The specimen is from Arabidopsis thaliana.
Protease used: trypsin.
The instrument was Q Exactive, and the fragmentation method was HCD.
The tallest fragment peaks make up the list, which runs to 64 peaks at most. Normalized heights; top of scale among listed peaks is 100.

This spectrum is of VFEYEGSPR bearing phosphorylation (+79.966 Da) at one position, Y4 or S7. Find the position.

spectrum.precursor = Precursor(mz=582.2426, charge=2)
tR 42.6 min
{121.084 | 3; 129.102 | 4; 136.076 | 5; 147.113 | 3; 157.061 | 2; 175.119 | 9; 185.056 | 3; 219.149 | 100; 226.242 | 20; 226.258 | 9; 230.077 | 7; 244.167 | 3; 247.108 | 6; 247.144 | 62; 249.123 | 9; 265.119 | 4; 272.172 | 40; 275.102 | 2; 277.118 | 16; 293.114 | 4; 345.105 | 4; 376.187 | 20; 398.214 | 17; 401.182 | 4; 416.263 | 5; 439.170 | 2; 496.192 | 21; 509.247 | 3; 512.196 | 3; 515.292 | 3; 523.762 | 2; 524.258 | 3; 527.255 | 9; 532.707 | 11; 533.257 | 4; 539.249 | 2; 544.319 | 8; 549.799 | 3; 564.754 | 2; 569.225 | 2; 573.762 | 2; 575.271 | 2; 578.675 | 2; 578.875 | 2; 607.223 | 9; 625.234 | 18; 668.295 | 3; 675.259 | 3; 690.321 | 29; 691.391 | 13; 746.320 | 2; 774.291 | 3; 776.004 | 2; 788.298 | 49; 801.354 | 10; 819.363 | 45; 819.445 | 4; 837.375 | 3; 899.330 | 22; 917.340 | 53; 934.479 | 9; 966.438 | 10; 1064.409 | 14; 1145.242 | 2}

Modification at S7 explains y4 at 496.192, y5 at 625.234 and b5 at 668.295; modification at Y4 does not. The site is S7: VFEYEGS[Phospho]PR.

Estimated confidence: high, 99%
Identified fragments:
ion	m/z
immonium Y	136.076
y1	175.119
a2	219.149
b2	247.144
internal-FE-28	249.123
internal-EY-28	265.119
y2	272.172
internal-EY-18	275.102
internal-FE	277.118
internal-EY	293.114
b3	376.187
y4-98	398.214
y3	439.170
y4	496.192
y5-98	527.255
y8^2	532.707
prec-98^2	533.257
b4	539.249
internal-FEYE	569.225
y5-18	607.223
y5	625.234
b5	668.295
y6-98	690.321
y6	788.298
y7-98	819.363
y7-18	899.330
y7	917.340
y8-98	966.438
y8	1064.409